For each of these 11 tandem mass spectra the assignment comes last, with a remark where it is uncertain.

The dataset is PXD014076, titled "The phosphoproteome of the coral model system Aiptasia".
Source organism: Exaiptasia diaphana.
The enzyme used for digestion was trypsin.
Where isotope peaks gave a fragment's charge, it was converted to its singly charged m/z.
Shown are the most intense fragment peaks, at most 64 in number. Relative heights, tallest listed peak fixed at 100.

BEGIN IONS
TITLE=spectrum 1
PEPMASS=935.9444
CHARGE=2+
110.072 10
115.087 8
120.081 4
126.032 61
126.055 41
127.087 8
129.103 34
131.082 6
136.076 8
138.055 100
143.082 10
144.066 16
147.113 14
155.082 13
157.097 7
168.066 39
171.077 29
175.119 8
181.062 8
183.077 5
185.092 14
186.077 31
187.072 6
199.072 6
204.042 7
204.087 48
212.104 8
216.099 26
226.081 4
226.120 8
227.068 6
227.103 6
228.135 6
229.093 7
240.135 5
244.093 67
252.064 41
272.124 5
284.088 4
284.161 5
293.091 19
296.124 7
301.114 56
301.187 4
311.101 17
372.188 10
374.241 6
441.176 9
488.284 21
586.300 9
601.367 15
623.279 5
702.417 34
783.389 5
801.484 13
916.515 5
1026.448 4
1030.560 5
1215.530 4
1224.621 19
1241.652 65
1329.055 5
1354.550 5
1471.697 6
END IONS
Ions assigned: 147.113 -> y1, 374.241 -> y3, 488.284 -> y4, 601.367 -> y5, 702.417 -> y6, 801.484 -> y7, 916.515 -> y8, 1030.560 -> y9, 1241.652 -> y11, 1471.697 -> y13, 244.093 -> b2, 301.114 -> b3, 129.103 -> y1-H2O, 1224.621 -> y11-NH3, 226.081 -> b2-H2O, 227.068 -> b2-NH3, 284.088 -> b3-NH3, 216.099 -> a2, 272.124 -> int. GVD, 441.176 -> int. DPNN
ID: NEGVDDPNNDVTLNNIK - 99%

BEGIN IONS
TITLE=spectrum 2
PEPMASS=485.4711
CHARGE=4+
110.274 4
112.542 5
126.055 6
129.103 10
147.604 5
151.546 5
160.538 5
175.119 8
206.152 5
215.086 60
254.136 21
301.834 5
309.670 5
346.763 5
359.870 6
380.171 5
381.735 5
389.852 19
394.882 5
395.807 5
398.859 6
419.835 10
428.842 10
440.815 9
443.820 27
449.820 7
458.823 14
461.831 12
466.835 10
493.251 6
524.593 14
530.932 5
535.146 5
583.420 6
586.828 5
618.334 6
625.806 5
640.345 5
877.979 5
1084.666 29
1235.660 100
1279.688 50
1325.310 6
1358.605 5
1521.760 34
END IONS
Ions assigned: none made
ID: unassigned

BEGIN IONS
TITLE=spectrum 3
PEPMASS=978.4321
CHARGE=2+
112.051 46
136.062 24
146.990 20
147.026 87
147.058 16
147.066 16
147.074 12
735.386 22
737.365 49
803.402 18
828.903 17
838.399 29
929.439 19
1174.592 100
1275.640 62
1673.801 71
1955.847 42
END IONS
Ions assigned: 735.386 -> y6, 1174.592 -> y10, 1275.640 -> y11, 1673.801 -> y15-H2O, 929.439 -> prec-H3PO4++, 1955.847 -> prec
ID: S[Phospho]PSPTMTPDQVFQAVDR - 35%; else SPS[Phospho]PTMTPDQVFQAVDR - 20%; else something unlisted - 45%
The peaks do not settle the modification site.

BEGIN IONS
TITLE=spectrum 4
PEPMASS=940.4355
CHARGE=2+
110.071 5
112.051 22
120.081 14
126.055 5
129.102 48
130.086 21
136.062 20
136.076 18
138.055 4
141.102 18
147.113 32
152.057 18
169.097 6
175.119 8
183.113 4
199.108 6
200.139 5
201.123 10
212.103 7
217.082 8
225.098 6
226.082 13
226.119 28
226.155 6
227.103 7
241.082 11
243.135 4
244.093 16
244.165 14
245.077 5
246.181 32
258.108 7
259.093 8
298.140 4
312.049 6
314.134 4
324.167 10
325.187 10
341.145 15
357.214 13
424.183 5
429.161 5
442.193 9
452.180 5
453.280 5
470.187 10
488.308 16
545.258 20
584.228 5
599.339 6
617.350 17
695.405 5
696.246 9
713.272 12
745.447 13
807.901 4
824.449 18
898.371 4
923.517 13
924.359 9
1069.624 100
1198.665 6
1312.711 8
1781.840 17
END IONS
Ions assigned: 147.113 -> y1, 246.181 -> y2, 488.308 -> y4, 617.350 -> y5, 745.447 -> y6, 1069.624 -> y9, 1198.665 -> y10, 1312.711 -> y11, 129.102 -> y1-H2O, 130.086 -> y1-NH3, 357.214 -> y3-H2O, 599.339 -> y5-H2O, 169.097 -> b2-H3PO4, 226.119 -> b3-H3PO4, 341.145 -> b4-H3PO4, 470.187 -> b5-H3PO4, 584.228 -> b6-H3PO4, 713.272 -> b7-H3PO4, 199.108 -> int. EP-CO, 212.103 -> int. PN, 217.082 -> int. DE-CO, 226.082 -> int. EN-H2O, 227.103 -> int. EP, 243.135 -> int. EL, 244.093 -> int. EN, 245.077 -> int. DE, 325.187 -> int. PNL, 453.280 -> int. PNLK, 695.405 -> int. PNLKEL
ID: S[Phospho]VGDENEPNLKELEVK - 99%

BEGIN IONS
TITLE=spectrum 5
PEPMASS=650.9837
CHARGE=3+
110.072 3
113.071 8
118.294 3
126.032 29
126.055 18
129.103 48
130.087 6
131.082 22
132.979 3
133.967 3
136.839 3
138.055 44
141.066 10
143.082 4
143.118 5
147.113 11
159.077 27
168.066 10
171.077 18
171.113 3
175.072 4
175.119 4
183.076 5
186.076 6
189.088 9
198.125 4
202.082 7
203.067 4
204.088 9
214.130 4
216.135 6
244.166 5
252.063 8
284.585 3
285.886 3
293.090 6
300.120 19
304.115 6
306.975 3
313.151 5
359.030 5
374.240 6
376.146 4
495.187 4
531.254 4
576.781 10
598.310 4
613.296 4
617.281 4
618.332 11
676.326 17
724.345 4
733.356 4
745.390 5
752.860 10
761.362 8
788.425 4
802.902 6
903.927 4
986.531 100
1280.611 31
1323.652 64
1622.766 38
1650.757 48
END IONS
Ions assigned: 147.113 -> y1, 374.240 -> y3, 788.425 -> y7, 986.531 -> y9, 745.390 -> y14++, 159.077 -> b2, 129.103 -> y1-H2O, 130.087 -> y1-NH3, 141.066 -> b2-H2O, 131.082 -> a2, 304.115 -> int. TSD, 313.151 -> int. PTN, 376.146 -> int. SSNS, 613.296 -> int. PTNSNV
ID: GTSDTSSNSKPTNSNVNLK - 90%

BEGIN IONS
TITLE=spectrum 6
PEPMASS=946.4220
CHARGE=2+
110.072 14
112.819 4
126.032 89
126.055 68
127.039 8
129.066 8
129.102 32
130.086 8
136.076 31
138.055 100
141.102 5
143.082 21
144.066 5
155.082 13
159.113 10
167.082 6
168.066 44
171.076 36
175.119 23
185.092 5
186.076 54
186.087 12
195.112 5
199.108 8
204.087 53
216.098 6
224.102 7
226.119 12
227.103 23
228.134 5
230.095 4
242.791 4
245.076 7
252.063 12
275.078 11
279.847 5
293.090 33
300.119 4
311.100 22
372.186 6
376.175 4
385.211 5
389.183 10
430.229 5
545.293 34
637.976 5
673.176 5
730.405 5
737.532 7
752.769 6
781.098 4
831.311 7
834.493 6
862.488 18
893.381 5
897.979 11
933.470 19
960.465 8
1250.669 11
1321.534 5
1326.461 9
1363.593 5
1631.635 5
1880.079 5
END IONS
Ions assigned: none made
ID: none found

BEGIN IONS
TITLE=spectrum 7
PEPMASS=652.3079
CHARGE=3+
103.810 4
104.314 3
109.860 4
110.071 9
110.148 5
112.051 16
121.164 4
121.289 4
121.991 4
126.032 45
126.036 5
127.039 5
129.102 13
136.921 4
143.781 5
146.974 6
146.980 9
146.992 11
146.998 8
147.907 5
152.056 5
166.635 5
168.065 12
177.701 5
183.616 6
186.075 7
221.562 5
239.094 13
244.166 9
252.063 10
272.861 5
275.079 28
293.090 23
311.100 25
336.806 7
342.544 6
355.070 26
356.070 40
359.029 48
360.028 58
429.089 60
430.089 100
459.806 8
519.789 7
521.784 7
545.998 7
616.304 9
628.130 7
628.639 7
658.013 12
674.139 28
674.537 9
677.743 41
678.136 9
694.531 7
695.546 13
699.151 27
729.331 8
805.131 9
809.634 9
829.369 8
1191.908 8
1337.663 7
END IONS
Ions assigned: 829.369 -> y7, 129.102 -> b2++
ID: KKTTWTS[Phospho]NVFPS[Phospho]ITGK - 10%; else KKTTWTSNVFPS[Phospho]IT[Phospho]GK - 10%; else KKTTWT[Phospho]SNVFPS[Phospho]ITGK - 5%; else something unlisted - 75%
The peaks do not settle the modification site.

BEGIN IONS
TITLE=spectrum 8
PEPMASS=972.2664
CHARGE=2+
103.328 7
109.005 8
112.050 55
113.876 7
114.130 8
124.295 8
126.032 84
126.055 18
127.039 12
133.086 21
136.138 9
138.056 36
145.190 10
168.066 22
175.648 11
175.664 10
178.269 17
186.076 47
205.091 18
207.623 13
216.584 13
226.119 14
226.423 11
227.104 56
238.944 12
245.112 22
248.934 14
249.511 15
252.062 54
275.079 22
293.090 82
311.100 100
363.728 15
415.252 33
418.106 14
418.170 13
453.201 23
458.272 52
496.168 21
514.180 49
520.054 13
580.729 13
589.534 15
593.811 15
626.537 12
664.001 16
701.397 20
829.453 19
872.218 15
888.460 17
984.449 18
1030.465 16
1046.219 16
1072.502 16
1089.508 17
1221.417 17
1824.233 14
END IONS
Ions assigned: none made
ID: unassigned

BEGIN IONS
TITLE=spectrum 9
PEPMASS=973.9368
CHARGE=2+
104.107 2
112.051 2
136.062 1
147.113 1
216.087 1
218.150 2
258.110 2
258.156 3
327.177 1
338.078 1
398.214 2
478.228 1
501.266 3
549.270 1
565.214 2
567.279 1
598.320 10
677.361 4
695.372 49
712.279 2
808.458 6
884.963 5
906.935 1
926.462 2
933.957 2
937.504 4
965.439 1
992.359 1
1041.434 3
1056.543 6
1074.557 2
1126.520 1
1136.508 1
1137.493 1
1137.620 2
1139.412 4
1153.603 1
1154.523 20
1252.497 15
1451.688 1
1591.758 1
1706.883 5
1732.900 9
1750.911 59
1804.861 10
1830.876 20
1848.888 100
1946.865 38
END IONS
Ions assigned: 147.113 -> y1, 218.150 -> y2, 501.266 -> y5, 598.320 -> y6, 695.372 -> y7, 808.458 -> y8, 937.504 -> y9, 1137.620 -> y11, 1451.688 -> y13, 258.156 -> b2, 1139.412 -> b9, 1252.497 -> b10, 677.361 -> y7-H2O, 327.177 -> b3-H3PO4, 398.214 -> b4-H3PO4, 565.214 -> b5-H3PO4, 712.279 -> b6-H3PO4, 992.359 -> b8-H2O, 1041.434 -> b9-H3PO4, 1154.523 -> b10-H3PO4, 1946.865 -> prec, 258.110 -> int. GEA, 478.228 -> int. PPPGE, 549.270 -> int. PPPGEA
ID: RTS[Phospho]AS[Phospho]FSIELPPPGEAK - 90%

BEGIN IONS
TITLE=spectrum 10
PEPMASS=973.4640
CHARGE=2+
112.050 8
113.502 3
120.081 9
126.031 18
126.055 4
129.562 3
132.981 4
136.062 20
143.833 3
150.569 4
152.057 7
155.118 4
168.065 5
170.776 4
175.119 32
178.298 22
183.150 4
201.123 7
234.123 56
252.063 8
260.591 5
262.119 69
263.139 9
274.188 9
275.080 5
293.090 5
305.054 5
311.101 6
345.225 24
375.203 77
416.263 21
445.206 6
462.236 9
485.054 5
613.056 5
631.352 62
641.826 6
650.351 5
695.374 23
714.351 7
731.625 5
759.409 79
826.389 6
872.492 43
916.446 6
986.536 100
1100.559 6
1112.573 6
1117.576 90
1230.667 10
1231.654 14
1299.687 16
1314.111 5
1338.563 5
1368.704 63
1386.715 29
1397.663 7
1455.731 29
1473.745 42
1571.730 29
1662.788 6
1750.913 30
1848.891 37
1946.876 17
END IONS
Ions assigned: 175.119 -> y1, 274.188 -> y2, 345.225 -> y3, 416.263 -> y4, 631.352 -> y6, 759.409 -> y7, 872.492 -> y8, 986.536 -> y9, 1117.576 -> y10, 1230.667 -> y11, 1397.663 -> y12, 1571.730 -> y14, 916.446 -> y16++, 262.119 -> b2, 375.203 -> b3, 462.236 -> b4, 1100.559 -> y10-NH3, 1299.687 -> y12-H3PO4, 650.351 -> y12-H3PO4++, 1386.715 -> y13-H3PO4, 1473.745 -> y14-H3PO4, 445.206 -> b4-NH3, 234.123 -> a2, 201.123 -> int. LS, 120.081 -> imm. F, 1231.654 -> y11 isotope
ID: NFLSSS[Phospho]LMNLQSQAAVR - 99%

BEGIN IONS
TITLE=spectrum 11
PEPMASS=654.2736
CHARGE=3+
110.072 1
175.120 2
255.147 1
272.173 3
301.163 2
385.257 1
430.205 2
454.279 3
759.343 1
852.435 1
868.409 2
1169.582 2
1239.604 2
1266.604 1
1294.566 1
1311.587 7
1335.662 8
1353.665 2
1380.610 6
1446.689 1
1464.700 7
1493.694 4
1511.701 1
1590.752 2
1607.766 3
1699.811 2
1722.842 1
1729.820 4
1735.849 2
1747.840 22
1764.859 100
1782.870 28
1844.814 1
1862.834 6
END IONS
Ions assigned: 175.120 -> y1, 272.173 -> y2, 385.257 -> y3, 301.163 -> b3, 430.205 -> b4, 255.147 -> y2-NH3, 454.279 -> y4-H3PO4, 1169.582 -> y10-H3PO4, 759.343 -> b7-H3PO4, 1311.587 -> b12-H3PO4, 110.072 -> imm. H
ID: GSREPS[Phospho]YHGSRDS[Phospho]LPR - 70%; else GSREPS[Phospho]YHGS[Phospho]RDSLPR - 10%; else GSREPSYHGS[Phospho]RDS[Phospho]LPR - 5%; else something unlisted - 15%
The peaks do not settle the modification site.